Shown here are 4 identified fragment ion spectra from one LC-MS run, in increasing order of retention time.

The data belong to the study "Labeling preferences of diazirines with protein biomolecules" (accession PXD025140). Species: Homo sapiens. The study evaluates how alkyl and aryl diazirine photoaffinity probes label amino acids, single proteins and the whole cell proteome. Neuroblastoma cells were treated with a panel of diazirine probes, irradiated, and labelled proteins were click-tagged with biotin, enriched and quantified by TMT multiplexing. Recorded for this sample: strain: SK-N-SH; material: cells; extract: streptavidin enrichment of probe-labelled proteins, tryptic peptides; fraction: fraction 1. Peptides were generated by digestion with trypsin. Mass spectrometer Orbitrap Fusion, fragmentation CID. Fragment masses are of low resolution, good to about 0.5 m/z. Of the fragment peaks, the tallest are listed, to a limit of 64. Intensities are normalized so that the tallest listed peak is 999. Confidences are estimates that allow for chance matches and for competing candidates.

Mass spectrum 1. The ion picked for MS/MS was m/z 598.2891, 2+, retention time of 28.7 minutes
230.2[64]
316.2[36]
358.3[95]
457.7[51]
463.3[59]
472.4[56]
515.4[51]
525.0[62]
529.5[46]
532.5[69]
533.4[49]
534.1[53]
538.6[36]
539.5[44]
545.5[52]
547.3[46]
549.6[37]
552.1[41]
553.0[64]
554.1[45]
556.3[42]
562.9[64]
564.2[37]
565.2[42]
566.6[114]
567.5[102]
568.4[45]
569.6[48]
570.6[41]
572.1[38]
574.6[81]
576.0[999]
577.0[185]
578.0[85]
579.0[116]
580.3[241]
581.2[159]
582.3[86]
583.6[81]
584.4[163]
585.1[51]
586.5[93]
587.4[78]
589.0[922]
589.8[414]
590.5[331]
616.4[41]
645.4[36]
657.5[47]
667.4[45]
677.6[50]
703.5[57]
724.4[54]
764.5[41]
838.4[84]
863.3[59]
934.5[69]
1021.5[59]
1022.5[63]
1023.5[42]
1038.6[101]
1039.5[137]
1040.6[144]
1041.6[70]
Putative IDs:
1. [TMT6plex]-QNGSSC[Carbamidomethyl]ASR (secure, 99%)
PTMs: a TMT 6/10/11-plex tag on the N-terminus and carbamidomethylation on C6 | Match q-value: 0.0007 | Organism: Homo sapiens
Fragment ions: y5+ (580.3), y6+ (667.4), y7+ (724.4), y8+ (838.4), b1+ (358.3), b2+ (472.4), b3+ (529.5), b4+ (616.4), b5+ (703.5), b6+ (863.3), b7+ (934.5), b8+ (1021.5), y3-NH3+ (316.2), precursor-H2O++ (589.0)

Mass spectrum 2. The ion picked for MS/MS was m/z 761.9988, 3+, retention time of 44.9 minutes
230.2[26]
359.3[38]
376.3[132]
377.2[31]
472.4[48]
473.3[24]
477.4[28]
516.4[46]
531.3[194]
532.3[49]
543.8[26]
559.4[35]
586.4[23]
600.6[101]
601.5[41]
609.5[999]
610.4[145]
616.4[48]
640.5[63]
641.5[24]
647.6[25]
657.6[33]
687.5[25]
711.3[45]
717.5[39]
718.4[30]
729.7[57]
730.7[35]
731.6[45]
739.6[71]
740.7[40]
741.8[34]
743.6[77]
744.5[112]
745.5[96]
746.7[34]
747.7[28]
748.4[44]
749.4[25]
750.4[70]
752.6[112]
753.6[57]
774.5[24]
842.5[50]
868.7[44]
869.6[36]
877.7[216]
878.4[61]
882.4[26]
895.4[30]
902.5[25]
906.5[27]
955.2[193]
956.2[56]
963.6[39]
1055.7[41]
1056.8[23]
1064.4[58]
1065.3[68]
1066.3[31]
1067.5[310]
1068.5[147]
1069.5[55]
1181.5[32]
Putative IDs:
1. [TMT6plex]-EGDC[Carbamidomethyl]GFGDGGPSGASGRDNSR (probable, 90%)
PTMs: a TMT 6/10/11-plex tag on the N-terminus and carbamidomethylation on C4 | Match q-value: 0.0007 | Organism: Homo sapiens
Fragment ions: y3+ (376.3), y13++ (609.5), y18++ (877.7), y20++ (963.6), b3+ (531.3), b5+ (748.4), b6+ (895.4), b8+ (1067.5), b10+ (1181.5), b18++ (955.2), b20++ (1055.7), y9-NH3+ (902.5), y13-H2O++ (600.6), y3+ 13C (377.2), b3+ 13C (532.3), b5+ 13C (749.4), b8+ 13C (1068.5)

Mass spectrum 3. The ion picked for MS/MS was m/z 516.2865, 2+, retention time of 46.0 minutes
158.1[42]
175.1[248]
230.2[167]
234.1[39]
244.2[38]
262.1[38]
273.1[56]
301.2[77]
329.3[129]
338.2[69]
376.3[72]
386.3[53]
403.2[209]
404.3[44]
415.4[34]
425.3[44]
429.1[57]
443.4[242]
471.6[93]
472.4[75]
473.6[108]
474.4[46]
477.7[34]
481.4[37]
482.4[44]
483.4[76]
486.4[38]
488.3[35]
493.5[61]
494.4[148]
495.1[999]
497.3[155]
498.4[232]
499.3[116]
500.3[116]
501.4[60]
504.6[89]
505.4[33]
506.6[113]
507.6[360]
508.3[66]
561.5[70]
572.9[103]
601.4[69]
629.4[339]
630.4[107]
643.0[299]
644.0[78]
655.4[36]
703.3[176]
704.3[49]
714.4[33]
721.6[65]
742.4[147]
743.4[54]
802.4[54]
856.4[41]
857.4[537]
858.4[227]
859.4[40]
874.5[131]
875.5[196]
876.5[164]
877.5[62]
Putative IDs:
1. [TMT6plex]-VGNEIDR (secure, 99%)
PTMs: a TMT 6/10/11-plex tag on the N-terminus | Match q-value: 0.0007 | Organism: Homo sapiens
Fragment ions: y1+ (175.1), y3+ (403.2), y6+ (703.3), b1+ (329.3), b2+ (386.3), b3+ (500.3), b4+ (629.4), b5+ (742.4), b6+ (857.4), y1-NH3+ (158.1), y2-NH3+ (273.1), b3-H2O+ (482.4), b3-NH3+ (483.4), a1+ (301.2), a4+ (601.4), a5+ (714.4), precursor-H2O++ (507.6), y3+ 13C (404.3), b4+ 13C (630.4), y6+ 13C (704.3), b5+ 13C (743.4), b6+ 13C (858.4)

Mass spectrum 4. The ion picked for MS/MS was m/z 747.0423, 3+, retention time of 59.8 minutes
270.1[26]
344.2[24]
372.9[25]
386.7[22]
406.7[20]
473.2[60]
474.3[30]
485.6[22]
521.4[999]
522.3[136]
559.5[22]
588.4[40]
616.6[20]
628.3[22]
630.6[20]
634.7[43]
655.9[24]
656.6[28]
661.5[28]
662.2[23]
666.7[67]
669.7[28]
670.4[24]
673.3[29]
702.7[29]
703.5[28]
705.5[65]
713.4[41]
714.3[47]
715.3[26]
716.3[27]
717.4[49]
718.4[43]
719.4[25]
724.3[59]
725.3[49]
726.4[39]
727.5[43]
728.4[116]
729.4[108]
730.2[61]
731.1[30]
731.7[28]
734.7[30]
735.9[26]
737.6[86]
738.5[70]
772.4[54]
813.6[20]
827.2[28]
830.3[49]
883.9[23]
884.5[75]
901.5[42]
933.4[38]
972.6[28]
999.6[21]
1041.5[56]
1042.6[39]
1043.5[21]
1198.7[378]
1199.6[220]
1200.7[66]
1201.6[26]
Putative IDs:
1. [TMT6plex]-REEGAPGDPEAALEDNLAR (secure, 99%)
PTMs: a TMT 6/10/11-plex tag on the N-terminus | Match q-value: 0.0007 | Organism: Homo sapiens
Fragment ions: y4+ (473.2), y5+ (588.4), y6+ (717.4), y8+ (901.5), y9+ (972.6), y11+ (1198.7), b5+ (772.4), b8+ (1041.5), b8++ (521.4), b12++ (705.5), b8+ 13C (1042.6), y11+ 13C (1199.6)